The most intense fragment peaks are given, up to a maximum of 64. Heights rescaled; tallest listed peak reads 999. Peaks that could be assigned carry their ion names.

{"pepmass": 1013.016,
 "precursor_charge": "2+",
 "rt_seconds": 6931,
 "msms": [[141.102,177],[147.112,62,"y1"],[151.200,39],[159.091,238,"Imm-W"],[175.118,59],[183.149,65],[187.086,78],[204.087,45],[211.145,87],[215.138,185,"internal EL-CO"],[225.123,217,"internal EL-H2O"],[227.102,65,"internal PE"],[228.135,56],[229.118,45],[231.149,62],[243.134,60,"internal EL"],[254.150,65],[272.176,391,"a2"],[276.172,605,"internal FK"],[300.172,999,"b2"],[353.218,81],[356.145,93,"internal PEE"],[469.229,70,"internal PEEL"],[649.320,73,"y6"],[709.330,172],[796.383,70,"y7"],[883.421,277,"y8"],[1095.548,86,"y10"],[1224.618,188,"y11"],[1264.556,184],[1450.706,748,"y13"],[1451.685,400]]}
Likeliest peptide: LWFKPEELVSFTSNAEK
Match confidence: confident, 99%
Calculated mass: 2024.0255 Da
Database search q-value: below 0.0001
Order taken from the database: L1-W2, F3-K4, P5-E6, L8-V9, T12-E16

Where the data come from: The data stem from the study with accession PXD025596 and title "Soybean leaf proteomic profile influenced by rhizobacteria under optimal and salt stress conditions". Sample species: Glycine max. Recorded for this sample: material: leaf; setting: growth chamber, vermiculite; time: 28 days after planting. The digest was prepared with trypsin. Source instrument: Q Exactive HF.